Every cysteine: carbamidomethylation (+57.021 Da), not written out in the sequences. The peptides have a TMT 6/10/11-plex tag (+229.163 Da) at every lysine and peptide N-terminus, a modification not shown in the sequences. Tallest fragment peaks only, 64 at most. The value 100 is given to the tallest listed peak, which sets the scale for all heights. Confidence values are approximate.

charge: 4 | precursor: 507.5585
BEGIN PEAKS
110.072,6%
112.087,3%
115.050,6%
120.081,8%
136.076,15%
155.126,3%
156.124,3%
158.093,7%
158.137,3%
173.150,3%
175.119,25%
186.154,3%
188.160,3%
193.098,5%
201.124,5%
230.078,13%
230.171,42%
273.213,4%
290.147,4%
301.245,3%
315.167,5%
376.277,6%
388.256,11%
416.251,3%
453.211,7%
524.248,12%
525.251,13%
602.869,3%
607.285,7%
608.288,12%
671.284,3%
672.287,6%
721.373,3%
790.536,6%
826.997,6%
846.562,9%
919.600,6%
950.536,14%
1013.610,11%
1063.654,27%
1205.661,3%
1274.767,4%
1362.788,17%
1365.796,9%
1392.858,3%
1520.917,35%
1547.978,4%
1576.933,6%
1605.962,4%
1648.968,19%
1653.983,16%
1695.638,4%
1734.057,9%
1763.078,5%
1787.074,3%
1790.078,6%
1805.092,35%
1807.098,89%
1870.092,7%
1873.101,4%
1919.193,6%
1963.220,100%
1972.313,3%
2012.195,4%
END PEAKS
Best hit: WKTM[+15.9949]SGKEK
Assignment confidence: highly likely, 90%
Chemical formula: C80[13C]16H159N17[15N]4O23S; Monoisotopic mass: 2026.2057 Da; Error: -0.4 ppm; Share of listed intensity explained: 11%; Organism: Homo sapiens; Measured neutral mass: 2026.205 Da; Order taken from the database: K2-S5, G6-E8
Fragment matches: 230.17 -> tag ion, 388.26 -> a1, 846.56 -> a3, 919.60 -> y4, 376.28 -> y1, 1547.98 -> y8-64, 416.25 -> b1

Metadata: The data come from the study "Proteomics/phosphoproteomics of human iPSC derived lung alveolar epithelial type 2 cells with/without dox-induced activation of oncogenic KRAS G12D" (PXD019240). The material is from Homo sapiens. Conditions of this sample: strain: iPSC line with NKX2-1 GFP and SFTPC tdTomato reporters; material: iPSC-derived alveolar epithelial type 2 cells; genotype: doxycycline-inducible KRAS G12D in AAVS1; extract: whole proteome; tmt mix: doxycycline vs vehicle. Enzyme: trypsin. The experiment used Q Exactive HF-X as its mass spectrometer. Processing: isotope clusters collapsed and converted to charge 1; other peaks left as measured.